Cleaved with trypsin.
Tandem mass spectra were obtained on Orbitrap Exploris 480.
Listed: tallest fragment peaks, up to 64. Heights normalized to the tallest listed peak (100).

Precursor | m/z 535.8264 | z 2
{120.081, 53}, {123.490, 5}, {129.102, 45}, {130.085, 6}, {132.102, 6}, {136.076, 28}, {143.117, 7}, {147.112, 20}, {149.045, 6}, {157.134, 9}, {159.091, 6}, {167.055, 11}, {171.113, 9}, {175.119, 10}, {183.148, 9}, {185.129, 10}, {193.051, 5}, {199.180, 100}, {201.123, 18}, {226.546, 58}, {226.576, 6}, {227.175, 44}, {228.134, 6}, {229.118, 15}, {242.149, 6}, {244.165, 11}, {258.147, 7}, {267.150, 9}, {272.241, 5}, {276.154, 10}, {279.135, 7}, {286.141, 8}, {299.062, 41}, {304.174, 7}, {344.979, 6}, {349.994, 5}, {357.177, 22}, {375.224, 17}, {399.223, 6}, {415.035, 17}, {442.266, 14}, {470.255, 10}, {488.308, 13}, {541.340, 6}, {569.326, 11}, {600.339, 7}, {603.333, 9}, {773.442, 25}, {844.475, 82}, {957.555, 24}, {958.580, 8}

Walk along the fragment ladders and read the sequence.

Precursor at m/z 535.8264 and 2+, hence neutral mass 1069.638 Da.

Reading from the C-terminal end, the y series starts at water plus a proton (19.018):
y1 147.112: +128.094 = K
y2 276.154: +129.042 = E
y3 375.224: +99.070 = V
y4 488.308: +113.084 = L/I
y5 603.333: +115.025 = D
y7 773.442: +170.109 = a gap (could be A + V, or G + L/I, in either order)
y8 844.475: +71.033 = A
y9 957.555: +113.080 = L/I
Gap from the last y ion to MH+: 113.09 = L/I

What the steps support is LLA(170.109 Da)DLVEK; they leave the rest open. I and L are not distinguished.

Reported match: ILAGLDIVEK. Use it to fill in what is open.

GL weighs 170.106, for the gap of 170.109.
Total: 1069.638 Da calculated, 1069.638 Da from the precursor.

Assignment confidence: very strong, 99%
Assignments: y1-18 129.102, y1-17 130.085, internal GL-28 143.117, y1 147.112, internal LA-28 157.134, internal GL 171.113, internal LA 185.129, a2 199.180, internal LD-28 201.123, b2 227.175, internal LD 229.118, internal LAG 242.149, y2-18 258.147, y2 276.154, internal GLD 286.141, internal AGLD 357.177, y3 375.224, internal GLDI 399.223, y4 488.308, y5 603.333, y7 773.442, y8 844.475, y9 957.555